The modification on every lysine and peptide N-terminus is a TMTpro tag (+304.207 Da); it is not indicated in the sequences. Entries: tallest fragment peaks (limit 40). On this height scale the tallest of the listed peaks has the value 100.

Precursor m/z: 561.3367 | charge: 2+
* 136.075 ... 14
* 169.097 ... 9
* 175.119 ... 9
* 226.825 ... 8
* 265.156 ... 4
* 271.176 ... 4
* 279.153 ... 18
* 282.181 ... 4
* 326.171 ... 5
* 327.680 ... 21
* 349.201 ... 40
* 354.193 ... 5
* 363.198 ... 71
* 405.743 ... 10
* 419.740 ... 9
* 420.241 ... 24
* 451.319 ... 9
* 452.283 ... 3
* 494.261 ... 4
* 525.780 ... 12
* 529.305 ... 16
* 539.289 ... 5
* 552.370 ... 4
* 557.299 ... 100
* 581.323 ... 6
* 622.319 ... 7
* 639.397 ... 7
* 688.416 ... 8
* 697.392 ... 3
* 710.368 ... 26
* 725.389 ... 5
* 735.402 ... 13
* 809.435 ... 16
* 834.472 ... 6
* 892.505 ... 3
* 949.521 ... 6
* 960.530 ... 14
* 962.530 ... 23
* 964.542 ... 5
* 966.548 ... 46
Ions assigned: 175.119 [y1], 271.176 [y2-NH3], 622.319 [b3], 688.416 [y6], 735.402 [b4], 834.472 [b5]
Matches: {"EMGLVLR": 0.90}
Formula: C43[13C]7H89N11[15N]2O13S
Calculated mass: 1120.6599 Da
Error: -0.9 ppm
Share of listed intensity explained: 8%
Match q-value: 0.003
Order taken from the database: M2-G3

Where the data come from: The enzyme used for digestion was trypsin. Acquisition instrument: Orbitrap Fusion Lumos.